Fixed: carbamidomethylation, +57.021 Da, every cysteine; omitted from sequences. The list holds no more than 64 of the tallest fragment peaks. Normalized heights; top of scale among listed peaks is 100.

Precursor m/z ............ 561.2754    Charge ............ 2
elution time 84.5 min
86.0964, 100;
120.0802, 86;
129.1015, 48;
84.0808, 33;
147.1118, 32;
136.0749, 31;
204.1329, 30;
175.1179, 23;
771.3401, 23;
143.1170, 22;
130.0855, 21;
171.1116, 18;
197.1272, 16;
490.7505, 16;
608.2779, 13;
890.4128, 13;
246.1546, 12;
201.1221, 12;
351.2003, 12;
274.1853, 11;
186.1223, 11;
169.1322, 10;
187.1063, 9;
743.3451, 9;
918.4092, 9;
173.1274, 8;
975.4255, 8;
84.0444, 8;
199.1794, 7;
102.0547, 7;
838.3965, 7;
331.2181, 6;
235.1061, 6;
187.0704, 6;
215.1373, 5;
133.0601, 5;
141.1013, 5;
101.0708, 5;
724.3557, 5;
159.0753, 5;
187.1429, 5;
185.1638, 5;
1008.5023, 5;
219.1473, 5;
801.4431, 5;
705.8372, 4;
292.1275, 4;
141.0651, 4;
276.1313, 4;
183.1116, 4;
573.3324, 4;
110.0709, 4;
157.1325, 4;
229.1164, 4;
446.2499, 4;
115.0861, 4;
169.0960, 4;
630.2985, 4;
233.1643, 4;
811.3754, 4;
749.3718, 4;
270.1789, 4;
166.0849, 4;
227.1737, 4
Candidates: {"[Delta:H(2)C(2)]-DRYFYFGK": 0.70}
Labelled peaks:
86.0964, 100 <none>;
120.0802, 86 <imm. F>;
129.1015, 48 <y1-18>;
84.0808, 33 <imm. K-17>;
147.1118, 32 <y1>;
136.0749, 31 <imm. Y>;
204.1329, 30 <y2>;
175.1179, 23 <none>;
771.3401, 23 <b5>;
143.1170, 22 <none>;
130.0855, 21 <y1-17>;
171.1116, 18 <none>;
197.1272, 16 <none>;
490.7505, 16 <y7^2+>;
608.2779, 13 <b4>;
890.4128, 13 <a6>;
246.1546, 12 <none>;
201.1221, 12 <none>;
351.2003, 12 <y3>;
274.1853, 11 <none>;
186.1223, 11 <y2-18>;
169.1322, 10 <none>;
187.1063, 9 <y2-17>;
743.3451, 9 <a5>;
918.4092, 9 <b6>;
173.1274, 8 <none>;
975.4255, 8 <b7>;
84.0444, 8 <none>;
199.1794, 7 <none>;
102.0547, 7 <none>;
838.3965, 7 <none>;
331.2181, 6 <none>;
235.1061, 6 <none>;
187.0704, 6 <none>;
215.1373, 5 <none>;
133.0601, 5 <none>;
141.1013, 5 <none>;
101.0708, 5 <none>;
724.3557, 5 <none>;
159.0753, 5 <none>;
187.1429, 5 <none>;
185.1638, 5 <none>;
1008.5023, 5 <none>;
219.1473, 5 <none>;
801.4431, 5 <none>;
705.8372, 4 <none>;
292.1275, 4 <none>;
141.0651, 4 <none>;
276.1313, 4 <none>;
183.1116, 4 <none>;
573.3324, 4 <none>;
110.0709, 4 <none>;
157.1325, 4 <none>;
229.1164, 4 <none>;
446.2499, 4 <none>;
115.0861, 4 <none>;
169.0960, 4 <none>;
630.2985, 4 <int RYFY>;
233.1643, 4 <none>;
811.3754, 4 <none>;
749.3718, 4 <none>;
270.1789, 4 <none>;
166.0849, 4 <none>;
227.1737, 4 <none>

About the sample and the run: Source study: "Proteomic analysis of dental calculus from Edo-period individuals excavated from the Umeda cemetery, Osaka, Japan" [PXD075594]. Origin (species): Homo sapiens. Conditions of this sample: material: dental calculus (archaeological). Protein cleavage by trypsin. Fragment spectra were generated by HCD and measured on Q Exactive Plus.